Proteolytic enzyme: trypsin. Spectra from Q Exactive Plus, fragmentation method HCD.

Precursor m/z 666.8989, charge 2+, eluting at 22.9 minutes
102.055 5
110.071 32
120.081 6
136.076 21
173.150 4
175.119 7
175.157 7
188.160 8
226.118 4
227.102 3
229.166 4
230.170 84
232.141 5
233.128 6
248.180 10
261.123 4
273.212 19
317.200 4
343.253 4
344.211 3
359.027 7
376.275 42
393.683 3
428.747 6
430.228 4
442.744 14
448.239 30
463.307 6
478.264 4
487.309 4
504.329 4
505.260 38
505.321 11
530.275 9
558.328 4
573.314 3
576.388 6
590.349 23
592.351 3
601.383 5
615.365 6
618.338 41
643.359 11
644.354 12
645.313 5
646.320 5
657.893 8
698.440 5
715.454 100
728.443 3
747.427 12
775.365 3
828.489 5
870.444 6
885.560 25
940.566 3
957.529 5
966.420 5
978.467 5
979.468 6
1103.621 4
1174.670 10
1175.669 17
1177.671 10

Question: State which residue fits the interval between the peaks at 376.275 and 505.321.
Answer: Peak-to-peak difference 129.046; matches glutamate (E), residue mass 129.043.

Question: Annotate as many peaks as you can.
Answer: y1+ 376.275; y2+ 505.321; y4+ 715.454; y6+ 885.560; b1+ 448.239; b2+ 505.260; b3+ 618.338; b6+ 957.529; y2-H2O+ 487.309; a3+ 590.349; parent-H2O++ 657.893; E immonium 102.055; cleaved tag 230.170

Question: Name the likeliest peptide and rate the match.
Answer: [TMT6plex]-W[Dioxidation]GIPIEK[TMT6plex] (0.90)

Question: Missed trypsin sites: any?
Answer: No, none.